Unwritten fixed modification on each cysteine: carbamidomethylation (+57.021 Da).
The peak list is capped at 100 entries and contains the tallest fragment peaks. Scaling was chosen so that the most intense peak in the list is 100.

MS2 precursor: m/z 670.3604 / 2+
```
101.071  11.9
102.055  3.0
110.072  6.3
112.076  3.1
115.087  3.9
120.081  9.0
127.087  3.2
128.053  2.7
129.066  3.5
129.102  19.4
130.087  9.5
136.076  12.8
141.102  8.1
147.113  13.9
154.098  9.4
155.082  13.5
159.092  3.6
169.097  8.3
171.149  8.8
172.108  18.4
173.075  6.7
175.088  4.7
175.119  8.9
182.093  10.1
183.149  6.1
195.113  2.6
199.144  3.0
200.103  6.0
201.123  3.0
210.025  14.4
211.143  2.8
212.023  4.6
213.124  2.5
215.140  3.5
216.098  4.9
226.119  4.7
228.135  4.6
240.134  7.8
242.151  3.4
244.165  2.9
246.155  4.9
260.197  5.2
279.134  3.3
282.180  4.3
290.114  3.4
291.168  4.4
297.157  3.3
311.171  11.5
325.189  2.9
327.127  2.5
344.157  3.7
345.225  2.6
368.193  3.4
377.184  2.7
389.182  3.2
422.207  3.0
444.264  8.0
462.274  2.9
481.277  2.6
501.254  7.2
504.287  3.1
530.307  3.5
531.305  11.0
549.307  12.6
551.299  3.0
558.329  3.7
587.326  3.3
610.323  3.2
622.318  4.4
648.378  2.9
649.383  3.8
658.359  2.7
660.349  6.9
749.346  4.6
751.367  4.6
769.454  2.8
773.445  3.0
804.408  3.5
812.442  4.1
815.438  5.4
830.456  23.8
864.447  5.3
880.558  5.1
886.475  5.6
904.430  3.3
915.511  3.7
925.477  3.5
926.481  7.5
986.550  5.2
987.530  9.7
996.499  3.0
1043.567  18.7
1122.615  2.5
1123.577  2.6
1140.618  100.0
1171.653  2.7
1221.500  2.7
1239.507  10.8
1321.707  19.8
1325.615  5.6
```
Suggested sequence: QAPGK(+27.99)GLEWVAR [90%]
Modifications: formylation on K5; Theoretical neutral mass: 1338.7044 Da; Share of listed intensity explained: 39%; Cleavages seen: 9 of 11; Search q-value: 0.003; Precursor neutral mass: 1338.706 Da; Order taken from the database: Q1-A2, G6-L7
Peak annotations:
101.071	a1
102.055	Imm-E
159.092	Imm-W
172.108	a2
175.119	y1
182.093	b2-H2O
200.103	b2
226.119	internal APG
246.155	y2
297.157	b3
311.171	internal PGK(+27.99)
345.225	y3
368.193	internal PGK(+27.99)G
481.277	internal PGK(+27.99)GL
531.305	y4
610.323	internal PGK(+27.99)GLE
660.349	y5
812.442	y7-H2O
830.456	y7
986.550	y8
1043.567	y9
1122.615	y10-H2O
1140.618	y10

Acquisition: Biological source: Mus musculus. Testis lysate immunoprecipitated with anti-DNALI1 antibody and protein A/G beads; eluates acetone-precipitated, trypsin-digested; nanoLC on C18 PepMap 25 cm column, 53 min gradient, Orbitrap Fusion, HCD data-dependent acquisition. Recorded for this sample: material: testis; genotype: wild type; treatment: anti-DNALI1 immunoprecipitation; extract: anti-DNALI1 immunoprecipitate; method: Orbitrap Fusion HCD DDA. The peptides result from digestion with trypsin. Fragment m/z values are singly charged equivalents where a charge could be assigned, and as recorded otherwise.